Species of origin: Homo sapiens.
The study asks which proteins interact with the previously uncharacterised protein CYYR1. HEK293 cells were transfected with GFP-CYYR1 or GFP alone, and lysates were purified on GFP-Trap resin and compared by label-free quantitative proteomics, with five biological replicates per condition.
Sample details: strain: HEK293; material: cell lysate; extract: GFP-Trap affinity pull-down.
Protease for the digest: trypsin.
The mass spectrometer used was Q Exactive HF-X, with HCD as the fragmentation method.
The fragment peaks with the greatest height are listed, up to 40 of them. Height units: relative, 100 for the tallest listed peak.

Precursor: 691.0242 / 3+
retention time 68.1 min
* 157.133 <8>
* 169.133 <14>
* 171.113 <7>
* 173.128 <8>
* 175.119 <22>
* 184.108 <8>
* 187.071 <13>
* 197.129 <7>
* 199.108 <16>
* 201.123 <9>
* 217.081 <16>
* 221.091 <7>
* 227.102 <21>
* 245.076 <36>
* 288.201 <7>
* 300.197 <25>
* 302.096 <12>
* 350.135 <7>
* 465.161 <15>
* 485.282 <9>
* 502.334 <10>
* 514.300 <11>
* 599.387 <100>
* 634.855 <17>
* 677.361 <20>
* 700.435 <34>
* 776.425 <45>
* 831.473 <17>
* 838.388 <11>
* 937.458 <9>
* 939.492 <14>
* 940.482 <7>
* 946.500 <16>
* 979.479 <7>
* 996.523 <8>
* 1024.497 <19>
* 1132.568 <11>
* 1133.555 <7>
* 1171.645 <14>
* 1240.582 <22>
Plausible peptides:
  KGNTLYVYGEDMTPTLLR (high)
Elemental formula: C92H147N23O29S | Calculated monoisotopic mass: 2070.0456 Da | Intensity explained: 75% | Bonds covered: 12 of 17 | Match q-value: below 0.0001 | Species: Homo sapiens | Order taken from the database: K1-L5, T15-L16
Annotated peaks: 171.113 int(TP-CO) | 175.119 y1 | 187.071 int(GE) | 199.108 int(TP) | 217.081 int(ED-CO) | 221.091 int(YG) | 245.076 int(ED) | 288.201 y2 | 300.197 y5++ | 302.096 int(GED) | 350.135 int(YGE) | 465.161 int(YGED) | 502.334 y4 | 514.300 b5 | 599.387 y5 | 677.361 b6 | 700.435 y6 | 776.425 b7 | 831.473 y7 | 939.492 b8 | 946.500 y8 | 979.479 b9-NH3 | 996.523 b9 | 1132.568 y10 | 1240.582 b11